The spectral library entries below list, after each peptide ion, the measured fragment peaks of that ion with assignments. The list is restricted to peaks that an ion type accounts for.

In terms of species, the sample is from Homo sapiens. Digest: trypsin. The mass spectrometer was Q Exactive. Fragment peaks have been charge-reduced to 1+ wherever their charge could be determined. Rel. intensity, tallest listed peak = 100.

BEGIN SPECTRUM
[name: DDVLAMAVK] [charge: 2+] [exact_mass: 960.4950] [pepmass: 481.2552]
	104.053 14% imm(M)
	129.103 100% y(1)-H2O
	130.087 45% y(1)-NH3
	147.113 67% y(1)
	203.066 26% a(2)
	231.062 50% b(2)
	246.181 20% y(2)
	274.122 21% internal AMA
	316.170 11% internal LAM
	317.218 15% y(3)
	330.130 22% b(3)
	373.190 17% internal AMAV
	387.205 20% internal LAMA
	448.260 13% y(4)
	519.298 48% y(5)
	632.381 71% y(6)
	731.448 18% y(7)
END SPECTRUM
Conf.: 0.99